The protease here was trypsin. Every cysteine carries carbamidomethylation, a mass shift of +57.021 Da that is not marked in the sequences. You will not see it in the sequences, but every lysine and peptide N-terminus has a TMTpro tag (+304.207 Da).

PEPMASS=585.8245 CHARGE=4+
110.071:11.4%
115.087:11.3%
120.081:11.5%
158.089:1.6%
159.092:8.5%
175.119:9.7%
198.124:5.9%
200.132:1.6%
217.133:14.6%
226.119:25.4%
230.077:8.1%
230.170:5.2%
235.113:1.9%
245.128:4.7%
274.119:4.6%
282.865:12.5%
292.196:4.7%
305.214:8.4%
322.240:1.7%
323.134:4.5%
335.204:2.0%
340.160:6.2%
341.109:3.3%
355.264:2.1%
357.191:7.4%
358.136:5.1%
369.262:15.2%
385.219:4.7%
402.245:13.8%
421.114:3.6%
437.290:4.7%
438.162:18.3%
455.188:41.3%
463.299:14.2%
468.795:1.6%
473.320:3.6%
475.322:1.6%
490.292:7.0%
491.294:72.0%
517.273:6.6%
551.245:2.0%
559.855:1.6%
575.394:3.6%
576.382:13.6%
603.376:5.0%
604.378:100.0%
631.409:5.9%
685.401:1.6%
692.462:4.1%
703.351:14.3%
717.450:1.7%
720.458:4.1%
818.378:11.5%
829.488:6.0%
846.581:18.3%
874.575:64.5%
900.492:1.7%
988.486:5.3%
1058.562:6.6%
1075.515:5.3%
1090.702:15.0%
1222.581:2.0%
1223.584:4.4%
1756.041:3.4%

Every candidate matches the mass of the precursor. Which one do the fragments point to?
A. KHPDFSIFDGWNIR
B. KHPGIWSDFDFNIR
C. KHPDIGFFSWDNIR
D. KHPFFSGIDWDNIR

Answer: D
Ion types: b and y; matched: 5 for A, 5 for B, 7 for C and 12 for D.

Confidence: 99%
Assignments: 874.575 -> b2 | 846.581 -> a2 | 369.262 -> b1++ | 703.351 -> y5 | 402.245 -> y3 | 818.378 -> y6 | 120.081 -> imm(F) | 110.071 -> imm(H) | 175.119 -> y1 | 159.092 -> imm(W) | 305.214 -> intact tag | 517.273 -> y4 | 988.486 -> y8 | 1075.515 -> y9 | 292.196 -> b2+++ | 385.219 -> y3-NH3 | 1222.581 -> y10 | 559.855 -> b4++